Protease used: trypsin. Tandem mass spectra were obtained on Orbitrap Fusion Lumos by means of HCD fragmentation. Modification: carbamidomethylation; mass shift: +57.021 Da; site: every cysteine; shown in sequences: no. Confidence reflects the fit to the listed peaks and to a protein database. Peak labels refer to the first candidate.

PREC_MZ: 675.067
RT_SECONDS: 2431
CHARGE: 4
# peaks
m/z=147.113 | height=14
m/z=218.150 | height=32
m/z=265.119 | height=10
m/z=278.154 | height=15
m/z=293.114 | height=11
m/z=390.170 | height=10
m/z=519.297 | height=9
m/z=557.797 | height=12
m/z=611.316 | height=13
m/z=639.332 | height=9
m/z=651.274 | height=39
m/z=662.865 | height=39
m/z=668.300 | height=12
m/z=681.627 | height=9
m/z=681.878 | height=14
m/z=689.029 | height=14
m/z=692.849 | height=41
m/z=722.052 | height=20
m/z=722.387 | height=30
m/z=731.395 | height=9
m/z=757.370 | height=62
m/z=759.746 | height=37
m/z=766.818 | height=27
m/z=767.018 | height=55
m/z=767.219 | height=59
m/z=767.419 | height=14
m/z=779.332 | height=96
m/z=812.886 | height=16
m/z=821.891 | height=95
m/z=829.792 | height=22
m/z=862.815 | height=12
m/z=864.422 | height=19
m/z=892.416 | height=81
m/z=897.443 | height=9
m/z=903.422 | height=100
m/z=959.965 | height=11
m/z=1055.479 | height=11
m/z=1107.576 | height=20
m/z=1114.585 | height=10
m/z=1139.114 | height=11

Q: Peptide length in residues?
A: Number of residues: 21.

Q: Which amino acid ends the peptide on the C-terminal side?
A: Lysine, symbol K.

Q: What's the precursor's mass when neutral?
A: (m/z − 1.00728) × 4 = 2696.239 Da.

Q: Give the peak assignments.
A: {"147.113": "y1", "278.154": "y2", "519.297": "y4", "611.316": "y10++", "692.849": "y11++", "757.370": "y12++", "821.891": "y13++", "903.422": "y14++", "959.965": "y15++", "651.274": "b5", "779.332": "b6", "390.170": "b6++", "892.416": "b7", "1055.479": "b8", "812.886": "y13-H2O++", "864.422": "a7", "265.119": "int(YT)", "293.114": "int(EY)"}

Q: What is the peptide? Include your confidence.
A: SREYDQLYEEYTRTSQELQMK, 99%

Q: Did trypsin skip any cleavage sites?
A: The count is 2, after R2 and R13.

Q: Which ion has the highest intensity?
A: The signal at m/z 903.422 is annotated y14++: the last 14 residues (YEEYTRTSQELQMK), charge 2+.

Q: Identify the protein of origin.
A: Phosphatidylinositol 3-kinase regulatory subunit beta (PIK3R2, O00459, Homo sapiens), residues 457 to 477; number of other genes with the same peptide: 1.

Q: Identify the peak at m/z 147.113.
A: Identity of m/z 147.113: y1 - the last residue (K), charge 1+.